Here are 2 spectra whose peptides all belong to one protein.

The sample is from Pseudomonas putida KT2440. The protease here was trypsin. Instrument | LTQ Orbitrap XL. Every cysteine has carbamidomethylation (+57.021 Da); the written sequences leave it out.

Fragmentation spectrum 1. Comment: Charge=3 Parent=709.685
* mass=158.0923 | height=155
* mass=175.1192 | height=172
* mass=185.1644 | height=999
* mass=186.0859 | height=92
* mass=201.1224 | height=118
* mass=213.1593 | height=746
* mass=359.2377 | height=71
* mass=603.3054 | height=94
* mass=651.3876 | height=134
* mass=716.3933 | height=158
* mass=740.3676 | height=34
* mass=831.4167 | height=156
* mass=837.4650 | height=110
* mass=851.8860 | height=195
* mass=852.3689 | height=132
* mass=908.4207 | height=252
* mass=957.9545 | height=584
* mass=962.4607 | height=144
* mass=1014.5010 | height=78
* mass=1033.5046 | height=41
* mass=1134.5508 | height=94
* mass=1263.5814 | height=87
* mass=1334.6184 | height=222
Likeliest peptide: VLVICAHAETAMDLEDALR
Posterior probability: 90%
Annotated peaks:
ion	m/z
y1-NH3	158.09
y1	175.12
a2	185.16
b2	213.16
y3	359.24
y5	603.31
y6	716.39
y7	831.42
y15^2	851.89
y16^2	908.42
y17^2	957.95
y8	962.46
y18^2	1014.50
y9	1033.50
y10	1134.55
y11	1263.58
y12	1334.62

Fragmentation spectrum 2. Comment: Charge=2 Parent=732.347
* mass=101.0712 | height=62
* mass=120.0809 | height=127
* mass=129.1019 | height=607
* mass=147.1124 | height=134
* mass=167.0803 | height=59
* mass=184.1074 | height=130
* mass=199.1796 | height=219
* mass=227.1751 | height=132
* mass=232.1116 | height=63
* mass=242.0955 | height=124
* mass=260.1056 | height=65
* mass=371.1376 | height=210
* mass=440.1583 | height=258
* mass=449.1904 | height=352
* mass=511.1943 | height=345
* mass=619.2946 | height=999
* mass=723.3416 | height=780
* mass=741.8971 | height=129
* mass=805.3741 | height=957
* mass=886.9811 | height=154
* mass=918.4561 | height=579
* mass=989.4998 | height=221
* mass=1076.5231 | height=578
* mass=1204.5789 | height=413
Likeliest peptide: QMQSALWGLGGCR
Posterior probability: 99%
Annotated peaks:
ion	m/z
a1	101.07
a2	232.11
b2-H2O	242.10
b2	260.11
b3-NH3	371.14
y4	449.19
y6	619.29
precursor-H2O^2	723.34
y7	805.37
y8	918.46
y9	989.50
y10	1076.52
y11	1204.58

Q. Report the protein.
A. RNA polymerase-associated protein RapA (rapA, Q88NR0).

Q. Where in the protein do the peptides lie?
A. QMQSALWGLGGCR (139-151), VLVICAHAETAMDLEDALR (489-507).

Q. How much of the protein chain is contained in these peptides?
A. 3%, that is 32 of 948 residues.